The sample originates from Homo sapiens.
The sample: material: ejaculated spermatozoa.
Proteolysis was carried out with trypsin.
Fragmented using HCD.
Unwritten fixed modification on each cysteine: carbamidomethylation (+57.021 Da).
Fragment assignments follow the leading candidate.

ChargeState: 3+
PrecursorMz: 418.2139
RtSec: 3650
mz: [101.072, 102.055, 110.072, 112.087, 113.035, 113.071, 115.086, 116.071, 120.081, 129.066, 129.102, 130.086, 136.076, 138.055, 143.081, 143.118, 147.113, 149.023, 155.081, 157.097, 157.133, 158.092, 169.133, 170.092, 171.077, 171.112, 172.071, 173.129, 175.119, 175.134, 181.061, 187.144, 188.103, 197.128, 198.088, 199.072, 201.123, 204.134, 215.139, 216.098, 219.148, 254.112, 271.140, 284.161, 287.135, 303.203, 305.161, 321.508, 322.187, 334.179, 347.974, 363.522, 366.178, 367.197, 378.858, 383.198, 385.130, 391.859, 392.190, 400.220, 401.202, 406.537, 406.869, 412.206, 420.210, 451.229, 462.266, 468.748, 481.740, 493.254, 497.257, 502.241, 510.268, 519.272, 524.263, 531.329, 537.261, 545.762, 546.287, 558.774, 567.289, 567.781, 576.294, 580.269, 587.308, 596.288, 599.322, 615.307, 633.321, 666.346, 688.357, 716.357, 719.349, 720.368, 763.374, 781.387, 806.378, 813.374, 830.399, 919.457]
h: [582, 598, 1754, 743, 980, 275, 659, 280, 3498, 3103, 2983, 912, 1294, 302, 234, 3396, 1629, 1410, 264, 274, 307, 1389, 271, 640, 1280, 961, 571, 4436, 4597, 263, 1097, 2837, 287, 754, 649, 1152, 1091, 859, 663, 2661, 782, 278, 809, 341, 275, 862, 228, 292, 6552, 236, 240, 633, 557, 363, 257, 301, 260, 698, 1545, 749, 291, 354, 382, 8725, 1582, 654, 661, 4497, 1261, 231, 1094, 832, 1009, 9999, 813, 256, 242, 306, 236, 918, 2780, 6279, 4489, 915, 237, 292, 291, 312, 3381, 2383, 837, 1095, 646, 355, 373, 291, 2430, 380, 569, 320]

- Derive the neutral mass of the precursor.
  Evaluating 3 × (m/z − 1.00728) gives 1251.620 Da.

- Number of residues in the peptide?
  Its length is 10 residues.

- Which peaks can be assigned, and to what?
  y1 +R: 175.119
y2 +F: 322.187
y3 +E: 451.229
y4 +E: 580.269
y6^2+ +SR: 412.206
y7^2+ +I: 468.748
y8^2+ +T: 519.272
y9^2+ +N: 576.294
b2 +TN: 216.098
y1-NH3: 158.092
y2-NH3: 305.161
y5-NH3: 719.349
y6-NH3: 806.378
y7-NH3: 919.457
y8-H2O^2+: 510.268
y9-H2O^2+: 567.289
y9-NH3^2+: 567.781
b2-H2O: 198.088
b2-NH3: 199.072
a2: 188.103
internal-IS-CO: 173.129
internal-TI-CO: 187.144
internal-TI-H2O: 197.128
internal-IS: 201.123
internal-TI: 215.139
imm E: 102.055
imm R-NH3: 112.087
imm F: 120.081

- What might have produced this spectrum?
  TNTISREEFR
Assignment confidence: 0.99

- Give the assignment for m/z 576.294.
  The annotation at m/z 576.294 is y9^2+, which stands for the last 9 residues (NTISREEFR), charge 2+.

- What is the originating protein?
  EF-hand calcium-binding domain-containing protein 6 (EFCAB6, Q5THR3), residues 1193 to 1202.